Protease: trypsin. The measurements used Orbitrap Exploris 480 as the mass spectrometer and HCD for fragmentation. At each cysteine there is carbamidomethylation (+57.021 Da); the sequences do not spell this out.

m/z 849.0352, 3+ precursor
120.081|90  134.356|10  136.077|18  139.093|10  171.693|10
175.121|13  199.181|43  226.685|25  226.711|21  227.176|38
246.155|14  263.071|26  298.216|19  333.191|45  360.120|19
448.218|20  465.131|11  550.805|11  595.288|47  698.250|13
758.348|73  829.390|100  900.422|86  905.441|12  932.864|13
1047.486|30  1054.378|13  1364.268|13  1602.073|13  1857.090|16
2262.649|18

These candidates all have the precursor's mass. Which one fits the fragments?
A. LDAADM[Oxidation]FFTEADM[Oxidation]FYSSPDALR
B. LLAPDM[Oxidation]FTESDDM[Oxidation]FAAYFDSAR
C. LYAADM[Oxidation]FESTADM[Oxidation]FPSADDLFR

The answer is LLAPDM[Oxidation]FTESDDM[Oxidation]FAAYFDSAR, option B. The counts of b and y ions that match are 1 for A, 12 for B and 1 for C.

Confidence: 99%
Fragment assignments: immonium F 120.08, immonium Y 136.08, y1+ 175.12, a2+ 199.18, b2+ 227.18, y2+ 246.16, int DM[Oxidation] 263.07, b3+ 298.22, y3+ 333.19, y4+ 448.22, int SDDM[Oxidation] 465.13, y5+ 595.29, y6+ 758.35, y7+ 829.39, y8+ 900.42, b8+ 905.44, y9+ 1047.49